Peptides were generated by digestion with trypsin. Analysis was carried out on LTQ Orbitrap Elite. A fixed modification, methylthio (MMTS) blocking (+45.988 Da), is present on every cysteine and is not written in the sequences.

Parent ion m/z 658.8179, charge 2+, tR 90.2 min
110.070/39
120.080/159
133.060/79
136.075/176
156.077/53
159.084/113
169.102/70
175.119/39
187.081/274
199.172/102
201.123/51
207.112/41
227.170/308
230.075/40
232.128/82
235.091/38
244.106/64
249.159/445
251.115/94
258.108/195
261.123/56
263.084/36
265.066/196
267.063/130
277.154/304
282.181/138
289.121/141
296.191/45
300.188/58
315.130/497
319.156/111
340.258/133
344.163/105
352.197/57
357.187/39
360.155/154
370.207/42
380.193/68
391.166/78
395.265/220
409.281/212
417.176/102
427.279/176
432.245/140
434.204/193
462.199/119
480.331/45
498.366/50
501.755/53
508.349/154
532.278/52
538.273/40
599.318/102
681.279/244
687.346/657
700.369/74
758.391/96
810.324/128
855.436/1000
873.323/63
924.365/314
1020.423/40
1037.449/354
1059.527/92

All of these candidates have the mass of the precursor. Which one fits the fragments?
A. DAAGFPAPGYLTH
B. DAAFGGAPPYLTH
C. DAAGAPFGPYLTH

Option: A; peptide: DAAGFPAPGYLTH. How many b and y ions does each candidate match? 10 for A, 6 for B and 7 for C.

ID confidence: 0.99
Fragment assignments:
mz,ion
855.436,y8
687.346,y6
315.130,b4
258.108,b3
434.204,a5
136.075,immonium Y
120.080,immonium F
462.199,b5
599.318,int. PAPGYL
758.391,y7
1059.527,y10
352.197,y3-H2O
156.077,y1
501.755,y9++
532.278,int. PGYLT
370.207,y3
110.070,immonium H